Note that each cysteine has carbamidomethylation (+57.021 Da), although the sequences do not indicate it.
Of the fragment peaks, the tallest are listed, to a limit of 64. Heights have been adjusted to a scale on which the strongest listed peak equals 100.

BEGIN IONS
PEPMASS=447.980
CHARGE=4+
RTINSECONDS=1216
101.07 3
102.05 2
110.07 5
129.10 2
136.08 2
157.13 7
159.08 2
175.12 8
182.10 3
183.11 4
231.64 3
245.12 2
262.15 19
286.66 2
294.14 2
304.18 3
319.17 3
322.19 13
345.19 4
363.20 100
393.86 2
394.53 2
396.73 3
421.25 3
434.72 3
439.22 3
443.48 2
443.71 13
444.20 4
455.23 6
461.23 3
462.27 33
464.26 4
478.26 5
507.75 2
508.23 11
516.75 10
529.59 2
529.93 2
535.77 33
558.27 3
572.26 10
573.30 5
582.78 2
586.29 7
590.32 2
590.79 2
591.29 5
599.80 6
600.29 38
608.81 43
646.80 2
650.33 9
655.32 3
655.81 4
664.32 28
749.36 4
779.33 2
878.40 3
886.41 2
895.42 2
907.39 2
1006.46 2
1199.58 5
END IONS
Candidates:
1) AIHVNRTYDEQVTSR, probability 99%
PTMs: none; Molecular formula: C75H121N25O26; Backbone bonds with an ion: 11 of 14; Observed mass: 1787.891 Da; Order taken from the database: I2-H3, N5-T7
Marked peaks:
y1 175.12
y2 262.15
y3 363.20
y3^2 182.10
y4 462.27
y4^2 231.64
y14^3 573.30
b3 322.19
b4 421.25
b7^2 396.73
b8^2 478.26
b9^2 535.77
b10 1199.58
b10^2 600.29
b11^2 664.32
y2-NH3 245.12
y3-H2O 345.19
y5-H2O^2 286.66
b3-H2O 304.18
b10-H2O^2 591.29
b11-H2O^2 655.32
b11-NH3^2 655.81
a2 157.13
prec-H2O^4 443.48
internal-IHVN 464.26
imm Q 101.07
imm E 102.05
imm H 110.07
imm Y 136.08

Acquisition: How were the ions fragmented? By HCD. No biological sample was used; the peptides were synthesised.